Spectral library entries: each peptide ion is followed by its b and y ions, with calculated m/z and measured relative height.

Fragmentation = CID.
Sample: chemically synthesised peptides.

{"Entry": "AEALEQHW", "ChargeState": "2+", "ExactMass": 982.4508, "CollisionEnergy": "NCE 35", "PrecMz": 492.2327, "peaks": {"201.09": [509, "b2"],"205.10": [60, "y1"],"272.12": [350, "b3"],"342.16": [110, "y2"],"356.67": [10, "y5++"],"385.21": [210, "b4"],"390.19": [20, "b7++"],"392.19": [160, "y6++"],"456.71": [50, "y7++"],"470.21": [290, "y3"],"514.25": [100, "b5"],"599.26": [649, "y4"],"642.31": [50, "b6"],"712.34": [340, "y5"],"779.37": [80, "b7"],"783.38": [999, "y6"]}}

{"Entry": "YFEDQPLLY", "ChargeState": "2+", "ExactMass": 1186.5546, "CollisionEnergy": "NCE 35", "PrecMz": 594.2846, "peaks": {"182.08": [307, "y1"],"295.17": [132, "y2"],"505.30": [121, "y4"],"555.21": [219, "b4"],"633.36": [55, "y5"],"683.27": [219, "b5"],"877.43": [44, "y7"],"893.40": [318, "b7"],"1006.49": [999, "b8"]}}

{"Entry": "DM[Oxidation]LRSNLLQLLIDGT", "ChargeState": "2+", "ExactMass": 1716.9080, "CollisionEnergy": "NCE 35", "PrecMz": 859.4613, "peaks": {"405.20": [80, "y4"],"480.25": [10, "b8++"],"518.28": [110, "y5"],"532.25": [50, "b4"],"544.28": [70, "b9++"],"600.82": [350, "b10++"],"619.29": [20, "b5"],"631.37": [130, "y6"],"657.37": [999, "b11++"],"713.91": [779, "b12++"],"728.43": [260, "y13++"],"733.33": [60, "b6"],"759.42": [170, "y7"],"771.42": [320, "b13++"],"799.93": [490, "b14++"],"846.41": [150, "b7"],"872.51": [50, "y8"],"959.50": [160, "b8"],"985.59": [20, "y9"],"1087.56": [260, "b9"],"1186.67": [10, "y11"],"1200.64": [300, "b10"],"1313.72": [330, "b11"],"1426.81": [60, "b12"]}}

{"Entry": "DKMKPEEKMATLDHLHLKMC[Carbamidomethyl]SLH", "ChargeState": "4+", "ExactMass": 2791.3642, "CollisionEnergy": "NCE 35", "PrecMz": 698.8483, "peaks": {"244.13": [55, "b2"],"269.16": [27, "y2"],"324.14": [14, "y5++"],"342.51": [14, "y8+++"],"356.19": [68, "y3"],"373.18": [27, "b9+++"],"375.17": [123, "b3"],"388.18": [27, "y6++"],"425.89": [14, "y10+++"],"444.73": [27, "y7++"],"464.23": [27, "y11+++"],"468.24": [14, "b12+++"],"493.75": [137, "b8++"],"501.92": [55, "y12+++"],"503.26": [96, "b4"],"513.25": [192, "y8++"],"516.22": [55, "y4"],"535.61": [14, "y13+++"],"552.27": [82, "b14+++"],"559.27": [219, "b9++"],"569.80": [96, "y9++"],"589.96": [55, "b15+++"],"594.79": [123, "b10++"],"600.32": [55, "b5"],"602.97": [164, "y15+++"],"635.65": [192, "b16+++"],"638.33": [602, "y10++"],"645.32": [123, "b11++"],"647.26": [178, "y5"],"673.34": [192, "b17+++"],"688.68": [164, "y17+++"],"716.04": [96, "b18+++"],"729.36": [246, "b6"],"731.69": [68, "y18+++"],"752.38": [164, "y12++"],"759.37": [233, "b13++"],"759.72": [192, "b19+++"],"764.04": [178, "y19+++"],"775.36": [192, "y6"],"802.91": [424, "y13++"],"806.74": [233, "y20+++"],"813.07": [123, "b20+++"],"827.90": [137, "b14++"],"838.42": [698, "y14++"],"842.08": [164, "b21+++"],"850.42": [848, "y21+++"],"858.40": [137, "b7"],"879.77": [999, "b22+++"],"884.44": [233, "b15++"],"888.44": [178, "y7"],"903.94": [684, "y15++"],"952.97": [82, "b16++"],"967.99": [55, "y16++"],"986.50": [110, "b8"],"1009.51": [96, "b17++"],"1025.50": [137, "y8"],"1032.51": [68, "y17++"],"1117.54": [27, "b9"],"1138.59": [41, "y9"],"1145.56": [137, "y19++"],"1188.58": [27, "b10"],"1275.64": [27, "y10"]}}

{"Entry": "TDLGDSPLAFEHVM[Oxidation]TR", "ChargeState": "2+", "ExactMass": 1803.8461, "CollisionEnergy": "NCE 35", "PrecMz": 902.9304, "peaks": {"423.20": [40, "y3"],"502.21": [30, "b5"],"503.74": [20, "y8++"],"522.27": [50, "y4"],"589.25": [40, "b6"],"608.81": [90, "y10++"],"642.30": [20, "b12++"],"652.33": [330, "y11++"],"659.33": [140, "y5"],"686.30": [10, "b7"],"709.84": [30, "y12++"],"738.35": [70, "y13++"],"765.35": [10, "b14++"],"788.37": [160, "y6"],"794.89": [350, "y14++"],"799.38": [30, "b8"],"815.87": [10, "b15++"],"852.41": [70, "y15++"],"870.42": [999, "b9"],"935.44": [200, "y7"],"1006.48": [150, "y8"],"1017.49": [40, "b10"],"1119.56": [30, "y9"],"1146.53": [40, "b11"],"1216.61": [280, "y10"],"1283.59": [50, "b12"],"1303.65": [90, "y11"],"1382.66": [60, "b13"],"1418.67": [10, "y12"],"1475.69": [10, "y13"],"1630.74": [10, "b15"]}}

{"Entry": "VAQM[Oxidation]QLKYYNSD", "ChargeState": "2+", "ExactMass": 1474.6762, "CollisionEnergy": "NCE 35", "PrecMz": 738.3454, "peaks": {"221.08": [30, "y2"],"299.17": [60, "b3"],"335.12": [230, "y3"],"395.17": [20, "y6++"],"408.23": [10, "b7++"],"446.21": [110, "b4"],"451.72": [20, "y7++"],"489.76": [60, "b8++"],"498.18": [100, "y4"],"515.75": [30, "y8++"],"571.29": [130, "b9++"],"574.27": [120, "b5"],"589.26": [30, "y9++"],"628.31": [669, "b10++"],"653.29": [480, "y10++"],"661.25": [400, "y5"],"671.83": [999, "b11++"],"687.35": [589, "b6"],"688.81": [280, "y11++"],"789.34": [330, "y6"],"815.44": [290, "b7"],"902.43": [220, "y7"],"978.51": [400, "b8"],"1030.48": [100, "y8"],"1141.57": [789, "b9"],"1177.52": [130, "y9"],"1255.61": [110, "b10"]}}

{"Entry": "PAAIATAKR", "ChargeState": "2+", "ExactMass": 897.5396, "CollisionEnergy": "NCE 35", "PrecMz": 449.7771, "peaks": {"169.10": [270, "b2"],"175.12": [120, "y1"],"240.13": [480, "b3"],"273.67": [30, "y5++"],"303.21": [50, "y2"],"330.21": [30, "y6++"],"353.22": [200, "b4"],"365.73": [430, "y7++"],"374.25": [100, "y3"],"401.25": [280, "y8++"],"424.26": [150, "b5"],"475.30": [370, "y4"],"525.30": [20, "b6"],"546.34": [999, "y5"],"596.34": [30, "b7"],"659.42": [330, "y6"],"724.44": [40, "b8"],"730.46": [490, "y7"],"801.49": [120, "y8"]}}